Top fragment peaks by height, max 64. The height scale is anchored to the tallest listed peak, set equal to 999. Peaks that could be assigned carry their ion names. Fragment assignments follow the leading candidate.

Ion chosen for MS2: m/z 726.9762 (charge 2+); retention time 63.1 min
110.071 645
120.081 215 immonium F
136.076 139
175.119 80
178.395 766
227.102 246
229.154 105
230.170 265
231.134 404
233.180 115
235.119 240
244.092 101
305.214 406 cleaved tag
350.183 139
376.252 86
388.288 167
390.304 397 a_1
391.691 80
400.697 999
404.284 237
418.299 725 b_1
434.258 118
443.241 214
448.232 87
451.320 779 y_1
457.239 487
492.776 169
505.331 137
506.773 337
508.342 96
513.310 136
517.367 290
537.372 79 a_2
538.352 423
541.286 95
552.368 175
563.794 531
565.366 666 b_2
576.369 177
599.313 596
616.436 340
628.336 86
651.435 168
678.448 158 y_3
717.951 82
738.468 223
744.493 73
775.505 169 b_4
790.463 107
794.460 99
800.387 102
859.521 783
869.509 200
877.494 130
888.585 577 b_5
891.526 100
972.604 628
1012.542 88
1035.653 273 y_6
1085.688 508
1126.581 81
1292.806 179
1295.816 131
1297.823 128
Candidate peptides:
- (+304.21)-IFPLLNK(+304.21), probability 0.70
- (+304.21)-ILPFINK(+304.21), probability 0.20

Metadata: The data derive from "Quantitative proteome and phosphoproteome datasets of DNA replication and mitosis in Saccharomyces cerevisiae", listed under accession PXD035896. The biological material was derived from Saccharomyces cerevisiae. The study profiles proteome and phosphoproteome changes during S-phase progression and mitotic arrest in budding yeast. Triplicate cultures were synchronized in G1 with alpha factor and released into fresh medium (harvested at 30 and 40 min, early and late S-phase) or into nocodazole (harvested at 90 min, mitotic arrest). Samples were multiplexed with TMT isobaric tags. Sample details: strain: W303; material: cells; genotype: wild type; medium: YEPD (yeast extract, peptone, glucose); method: TMT isobaric labelling. Digestion: trypsin. Fragmented by HCD.